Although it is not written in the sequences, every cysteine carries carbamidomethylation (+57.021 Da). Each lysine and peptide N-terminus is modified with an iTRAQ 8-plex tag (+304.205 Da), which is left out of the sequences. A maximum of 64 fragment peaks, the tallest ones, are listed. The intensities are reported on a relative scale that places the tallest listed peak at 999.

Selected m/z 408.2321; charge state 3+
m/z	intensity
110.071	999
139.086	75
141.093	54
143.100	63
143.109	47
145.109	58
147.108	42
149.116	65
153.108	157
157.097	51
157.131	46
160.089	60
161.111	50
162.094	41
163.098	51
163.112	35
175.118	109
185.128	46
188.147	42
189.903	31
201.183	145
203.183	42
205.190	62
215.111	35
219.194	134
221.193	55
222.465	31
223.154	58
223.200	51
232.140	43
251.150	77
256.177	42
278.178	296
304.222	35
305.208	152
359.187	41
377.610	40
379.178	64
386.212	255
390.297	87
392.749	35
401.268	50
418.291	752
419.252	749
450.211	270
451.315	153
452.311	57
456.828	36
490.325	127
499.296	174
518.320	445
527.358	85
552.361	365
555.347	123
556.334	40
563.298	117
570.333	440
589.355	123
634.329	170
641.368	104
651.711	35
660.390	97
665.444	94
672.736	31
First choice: NVAAIAM[+15.9949]GR
How sure: near certain, 99%
Other contenders: none found
Chemical formula: C44[13C]7H91N16[15N]O15S
Precursor mass error: -5.0 ppm
Share of listed intensity explained: 41%
Bond coverage: 8 of 8
Residues whose order the peaks leave open: none
Peak identities:
* 175.12 = y1
* 215.11 = y2-NH3
* 232.14 = y2
* 305.21 = whole tag
* 379.18 = y3
* 386.21 = y4-CH4SO
* 419.25 = b1
* 450.21 = y4
* 490.33 = a2
* 499.30 = y5-CH4SO
* 518.32 = b2
* 563.30 = y5
* 570.33 = y6-CH4SO
* 589.36 = b3
* 634.33 = y6
* 641.37 = y7-CH4SO
* 660.39 = b4

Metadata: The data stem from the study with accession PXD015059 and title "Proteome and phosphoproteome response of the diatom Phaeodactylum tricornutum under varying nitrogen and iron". Sample species: Phaeodactylum tricornutum. Instrument: LTQ Orbitrap Velos.